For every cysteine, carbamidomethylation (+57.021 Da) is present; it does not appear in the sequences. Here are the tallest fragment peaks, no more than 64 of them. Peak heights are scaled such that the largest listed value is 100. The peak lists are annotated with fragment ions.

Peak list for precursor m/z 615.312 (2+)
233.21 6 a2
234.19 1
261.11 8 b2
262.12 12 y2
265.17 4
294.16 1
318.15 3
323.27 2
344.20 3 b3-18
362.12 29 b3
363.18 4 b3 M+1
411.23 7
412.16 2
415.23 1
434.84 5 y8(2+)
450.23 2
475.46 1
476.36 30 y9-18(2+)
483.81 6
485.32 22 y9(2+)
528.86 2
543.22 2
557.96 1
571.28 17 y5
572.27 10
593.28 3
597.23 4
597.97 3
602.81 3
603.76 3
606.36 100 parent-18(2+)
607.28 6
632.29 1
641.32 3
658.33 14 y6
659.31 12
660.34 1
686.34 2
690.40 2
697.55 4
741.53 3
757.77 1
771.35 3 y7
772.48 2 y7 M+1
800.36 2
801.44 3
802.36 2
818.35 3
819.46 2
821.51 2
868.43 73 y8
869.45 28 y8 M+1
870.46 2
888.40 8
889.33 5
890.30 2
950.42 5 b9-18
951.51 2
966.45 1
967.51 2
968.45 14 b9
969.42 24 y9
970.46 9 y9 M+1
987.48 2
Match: PYTPISPPDSR, 99%
PTMs: none; Calculated mass: 1228.6088 Da; Matched intensity: 75%; Bond coverage: 6 of 10; Protein's organism: Ceratopteris richardii; Order not fixed by the main ion series: P1-Y2, P7-D9, S10-R11

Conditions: The origin of the sample is Ceratopteris richardii. Recorded for this sample: run type: fraction series; material: frond extract; extract: native extract, size exclusion chromatography. Cleavage enzyme: trypsin. Instrument used: Orbitrap Fusion. Fragment tolerance: 0.5 m/z.